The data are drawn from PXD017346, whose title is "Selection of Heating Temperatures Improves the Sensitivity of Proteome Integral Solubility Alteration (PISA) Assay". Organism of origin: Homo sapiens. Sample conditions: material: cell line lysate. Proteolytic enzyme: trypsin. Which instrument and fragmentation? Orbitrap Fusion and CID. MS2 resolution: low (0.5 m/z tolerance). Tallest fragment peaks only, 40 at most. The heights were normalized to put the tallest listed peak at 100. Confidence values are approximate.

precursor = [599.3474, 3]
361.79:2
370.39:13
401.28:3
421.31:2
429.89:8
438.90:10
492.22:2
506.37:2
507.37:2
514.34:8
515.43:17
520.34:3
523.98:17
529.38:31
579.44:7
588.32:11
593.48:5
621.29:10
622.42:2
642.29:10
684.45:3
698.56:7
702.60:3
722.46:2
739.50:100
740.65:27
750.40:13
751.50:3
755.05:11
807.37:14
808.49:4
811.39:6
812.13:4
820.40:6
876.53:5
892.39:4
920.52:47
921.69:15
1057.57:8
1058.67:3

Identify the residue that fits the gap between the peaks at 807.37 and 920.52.
A difference of 113.15 is observed; it matches leucine or isoleucine (L/I), residue mass 113.08.

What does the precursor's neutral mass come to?
M = (m/z − 1.00728) × 3 = 1795.020 Da.

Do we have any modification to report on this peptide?
Yes. The peptide carries the following: a TMT 6/10/11-plex tag on the N-terminus.

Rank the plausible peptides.
[+229.1629]-YVEEGLHPQIIIR
Match confidence: high

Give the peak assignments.
401.28 = y3+ | 514.34 = y4+ | 739.50 = y6+ | 370.39 = y6++ | 876.53 = y7+ | 438.90 = y7++ | 523.98 = y9++ | 588.32 = y10++ | 702.60 = y12++ | 492.22 = b2+ | 621.29 = b3+ | 750.40 = b4+ | 807.37 = b5+ | 920.52 = b6+ | 1057.57 = b7+ | 529.38 = b7++ | 698.56 = b10++ | 755.05 = b11++ | 811.39 = b12++ | 579.44 = y10-H2O++ | 520.34 = b7-H2O++ | 642.29 = y5+ or b9++ | 622.42 = b3+ 13C | 740.65 = y6+ 13C | 751.50 = b4+ 13C | 808.49 = b5+ 13C | 921.69 = b6+ 13C | 1058.67 = b7+ 13C

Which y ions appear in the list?
y3, y4, y6, y7, y9, y10 and y12.